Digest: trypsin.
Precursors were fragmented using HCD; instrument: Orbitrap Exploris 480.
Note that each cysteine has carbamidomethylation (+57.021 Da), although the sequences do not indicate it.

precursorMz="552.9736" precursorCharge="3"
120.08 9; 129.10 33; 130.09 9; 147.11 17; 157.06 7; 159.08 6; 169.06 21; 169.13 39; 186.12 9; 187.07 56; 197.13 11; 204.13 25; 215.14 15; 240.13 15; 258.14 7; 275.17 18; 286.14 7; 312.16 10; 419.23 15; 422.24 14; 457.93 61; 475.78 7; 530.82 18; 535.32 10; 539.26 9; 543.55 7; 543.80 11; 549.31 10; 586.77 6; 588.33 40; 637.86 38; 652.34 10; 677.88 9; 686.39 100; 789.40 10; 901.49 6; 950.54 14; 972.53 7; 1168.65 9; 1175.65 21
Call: EGVPVDQQRLIFAGK
Certainty: 99%
Not ruled out: none in contention
Modified residues: none | Formula: C74H121N21O22 | Error: -0.3 ppm | Backbone bonds with an ion: 10 of 14 | Precursor neutral mass: 1655.899 Da
Annotated peaks: {"120.08": "Imm-F", "129.10": "y1-H2O", "130.09": "y1-NH3", "147.11": "y1", "159.08": "a2", "169.06": "b2-H2O", "169.13": "internal-VP-CO", "186.12": "y2-H2O", "187.07": "b2", "197.13": "internal-VP", "204.13": "y2", "258.14": "a3", "275.17": "y3", "286.14": "b3", "312.16": "internal-PVD", "422.24": "y4", "457.93": "y12+++", "530.82": "y9++", "535.32": "y5", "588.33": "y10++", "637.86": "y11++", "677.88": "y12-NH3++", "686.39": "y12++", "1175.65": "y10"}